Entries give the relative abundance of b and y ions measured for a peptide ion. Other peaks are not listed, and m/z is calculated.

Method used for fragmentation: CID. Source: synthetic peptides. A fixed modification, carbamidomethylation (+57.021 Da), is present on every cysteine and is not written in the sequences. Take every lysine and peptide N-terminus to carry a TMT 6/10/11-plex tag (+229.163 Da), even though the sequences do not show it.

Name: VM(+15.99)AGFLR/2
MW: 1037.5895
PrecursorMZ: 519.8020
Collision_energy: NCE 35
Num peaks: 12
175.119 62 y1
288.203 5 y2
329.239 70 b1
435.271 5 y3
476.274 15 b2
492.293 45 y4
547.311 25 b3
563.330 28 y5
604.333 65 b4
710.365 40 y6
751.401 100 b5
864.485 90 b6

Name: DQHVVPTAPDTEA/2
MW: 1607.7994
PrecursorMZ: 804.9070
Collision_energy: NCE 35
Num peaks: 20
320.145 2 y3
345.197 7 b1
473.256 4 b2
503.780 1 b7^2
532.225 68 y5
539.298 5 b8^2
603.262 19 y6
610.315 29 b3
645.338 16 b10^2
695.862 7 b11^2
704.310 1 y7
709.383 100 b4
760.383 39 b12^2
808.451 25 b5
900.431 19 y9
905.504 2 b6
1006.552 8 b7
1077.589 50 b8
1264.617 2 y12
1289.669 1 b10

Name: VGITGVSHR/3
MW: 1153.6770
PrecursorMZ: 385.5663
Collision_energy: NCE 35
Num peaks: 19
156.593 4 y2^2
175.119 34 y1
200.109 11 y3^2
249.643 16 y4^2
278.154 38 y5^2
312.178 18 y2
328.677 48 y6^2
329.239 27 b1
399.210 100 y3
413.730 2 y8^2
490.790 16 b8^2
498.278 23 y4
499.344 97 b3
555.300 48 y5
600.392 22 b4
656.347 10 y6
657.413 45 b5
756.482 5 b6
843.514 2 b7